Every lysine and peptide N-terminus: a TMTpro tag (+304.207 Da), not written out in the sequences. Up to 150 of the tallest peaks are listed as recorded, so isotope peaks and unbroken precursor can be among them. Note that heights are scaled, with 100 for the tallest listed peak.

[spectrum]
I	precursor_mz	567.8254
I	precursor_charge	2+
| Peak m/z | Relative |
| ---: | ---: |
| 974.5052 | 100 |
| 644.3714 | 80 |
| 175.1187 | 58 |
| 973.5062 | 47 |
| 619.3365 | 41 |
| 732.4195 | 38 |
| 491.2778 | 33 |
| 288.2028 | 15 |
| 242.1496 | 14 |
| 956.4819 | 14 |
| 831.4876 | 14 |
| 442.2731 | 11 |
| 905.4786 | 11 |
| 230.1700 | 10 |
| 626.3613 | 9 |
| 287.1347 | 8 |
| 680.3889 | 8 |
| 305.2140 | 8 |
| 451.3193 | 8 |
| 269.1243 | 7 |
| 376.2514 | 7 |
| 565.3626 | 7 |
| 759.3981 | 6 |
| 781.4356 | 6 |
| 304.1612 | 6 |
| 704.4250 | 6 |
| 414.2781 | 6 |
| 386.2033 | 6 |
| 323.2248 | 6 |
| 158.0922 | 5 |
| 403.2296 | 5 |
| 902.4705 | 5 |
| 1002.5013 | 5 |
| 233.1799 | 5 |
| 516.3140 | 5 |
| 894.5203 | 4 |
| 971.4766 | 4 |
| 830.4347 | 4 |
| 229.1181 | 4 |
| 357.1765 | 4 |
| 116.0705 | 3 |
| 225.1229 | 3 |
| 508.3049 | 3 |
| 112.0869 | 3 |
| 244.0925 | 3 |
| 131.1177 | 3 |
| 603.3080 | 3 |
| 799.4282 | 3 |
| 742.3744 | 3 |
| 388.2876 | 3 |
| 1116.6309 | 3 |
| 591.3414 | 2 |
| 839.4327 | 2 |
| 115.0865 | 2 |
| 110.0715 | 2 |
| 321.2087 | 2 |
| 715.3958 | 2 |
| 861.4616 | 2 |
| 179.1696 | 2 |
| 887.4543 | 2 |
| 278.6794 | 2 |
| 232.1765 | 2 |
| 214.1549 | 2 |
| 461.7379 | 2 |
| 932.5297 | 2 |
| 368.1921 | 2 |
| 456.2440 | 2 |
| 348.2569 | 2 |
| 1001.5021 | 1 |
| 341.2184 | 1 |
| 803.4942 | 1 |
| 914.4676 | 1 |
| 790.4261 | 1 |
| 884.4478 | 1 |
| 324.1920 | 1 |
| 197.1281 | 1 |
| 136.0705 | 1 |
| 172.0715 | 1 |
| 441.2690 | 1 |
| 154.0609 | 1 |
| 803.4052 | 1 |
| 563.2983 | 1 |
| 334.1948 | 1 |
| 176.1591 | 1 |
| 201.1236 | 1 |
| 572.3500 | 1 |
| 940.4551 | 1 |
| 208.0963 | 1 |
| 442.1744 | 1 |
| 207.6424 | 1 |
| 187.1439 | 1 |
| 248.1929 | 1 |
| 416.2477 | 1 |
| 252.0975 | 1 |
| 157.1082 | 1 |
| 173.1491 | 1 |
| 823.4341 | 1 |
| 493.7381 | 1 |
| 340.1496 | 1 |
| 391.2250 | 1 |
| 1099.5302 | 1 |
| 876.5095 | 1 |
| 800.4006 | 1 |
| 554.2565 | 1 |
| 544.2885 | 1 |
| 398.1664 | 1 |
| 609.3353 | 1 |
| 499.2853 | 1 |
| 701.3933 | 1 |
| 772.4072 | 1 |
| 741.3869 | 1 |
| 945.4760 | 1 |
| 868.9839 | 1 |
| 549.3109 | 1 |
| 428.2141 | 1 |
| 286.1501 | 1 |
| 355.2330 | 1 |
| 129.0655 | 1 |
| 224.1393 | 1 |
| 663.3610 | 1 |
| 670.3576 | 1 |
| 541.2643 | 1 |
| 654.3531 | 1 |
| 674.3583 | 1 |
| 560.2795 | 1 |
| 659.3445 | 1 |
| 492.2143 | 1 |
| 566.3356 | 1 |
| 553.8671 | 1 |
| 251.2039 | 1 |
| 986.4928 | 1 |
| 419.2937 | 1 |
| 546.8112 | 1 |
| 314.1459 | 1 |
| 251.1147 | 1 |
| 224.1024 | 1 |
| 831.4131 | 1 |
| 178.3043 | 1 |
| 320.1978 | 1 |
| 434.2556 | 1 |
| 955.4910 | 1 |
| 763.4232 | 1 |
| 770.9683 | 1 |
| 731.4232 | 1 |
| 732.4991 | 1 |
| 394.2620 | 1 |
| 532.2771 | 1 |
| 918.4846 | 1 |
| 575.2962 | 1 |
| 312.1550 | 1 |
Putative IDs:
  ADQLVER: 99%
Theoretical neutral mass: 1133.6365 Da | Error: -0.2 ppm | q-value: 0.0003 | Organism: Mus musculus | Residues the ladder does not order: none
Peak labels: imm. R-NH3 112.0869, y1-H2O 157.1082, y1-NH3 158.0922, y1 175.1187, internal VE-CO 201.1236, internal QL-CO 214.1549, internal VE 229.1181, internal QL 242.1496, internal DQ 244.0925, y2-H2O 286.1501, y2-NH3 287.1347, y2 304.1612, intact tag 305.2140, internal QLV 341.2184, a1 348.2569, internal DQL 357.1765, b1 376.2514, y3-NH3 386.2033, y3 403.2296, internal DQLV 456.2440, b2 491.2778, y4-NH3 499.2853, y4 516.3140, a3 591.3414, b3 619.3365, y5-H2O 626.3613, y5 644.3714, a4 704.4250, b4-NH3 715.3958, b4 732.4195, y6-H2O 741.3869, y6-NH3 742.3744, y6 759.3981, a5 803.4942, b5 831.4876

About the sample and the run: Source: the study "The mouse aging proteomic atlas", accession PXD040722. The origin of the sample is Mus musculus. Sample conditions: strain: C57BL/6J; genotype: wild type; mixed in run: ages 6, 15, 24 and 30 months. Enzyme: trypsin. The spectra were recorded on Orbitrap Fusion Lumos.